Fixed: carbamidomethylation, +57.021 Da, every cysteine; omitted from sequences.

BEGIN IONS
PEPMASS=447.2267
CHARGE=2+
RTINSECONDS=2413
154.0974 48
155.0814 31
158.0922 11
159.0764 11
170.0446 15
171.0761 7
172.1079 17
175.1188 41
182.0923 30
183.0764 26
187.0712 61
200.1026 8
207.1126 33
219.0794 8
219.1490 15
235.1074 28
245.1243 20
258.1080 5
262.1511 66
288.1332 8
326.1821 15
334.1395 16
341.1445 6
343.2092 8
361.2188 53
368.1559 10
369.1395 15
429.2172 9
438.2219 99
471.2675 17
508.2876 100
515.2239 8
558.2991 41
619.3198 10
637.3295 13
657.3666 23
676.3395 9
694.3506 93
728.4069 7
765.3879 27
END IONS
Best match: QAGEFVSR
Certainty: 0.99
Next best: none
Modifications: none
Chemical formula: C38H60N12O13
Theoretical neutral mass: 892.4403 Da
Explained intensity: 71%
Backbone bonds with an ion: 7 of 7
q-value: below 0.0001
Protein match: Zinc metallopeptidase, putative (SPO3546, Q5LML7)
Position in protein: 74-81
Organism: Ruegeria pomeroyi
Identified fragments: y1-NH3 at 158.0922; GE-CO internal at 159.0764; a2 at 172.1079; y1 at 175.1188; b2-H2O at 182.0923; b2-NH3 at 183.0764; GE internal at 187.0712; b2 at 200.1026; y2-NH3 at 245.1243; AGE internal at 258.1080; y2 at 262.1511; GEF internal at 334.1395; y3-H2O at 343.2092; y3 at 361.2188; b4-H2O at 368.1559; b4-NH3 at 369.1395; prec-H2O^2 at 438.2219; y4 at 508.2876; b5-H2O at 515.2239; y5-H2O at 619.3198; y5 at 637.3295; y6-H2O at 676.3395; y6 at 694.3506; y7 at 765.3879

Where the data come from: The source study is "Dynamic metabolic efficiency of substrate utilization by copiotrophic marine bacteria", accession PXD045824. Organisms in this study: Alteromonas macleodii and Ruegeria pomeroyi DSS-3. Recorded for this sample: strain: DSS-3; material: cells; medium: acetate. The digest was prepared with trypsin. Data acquired on Orbitrap Fusion.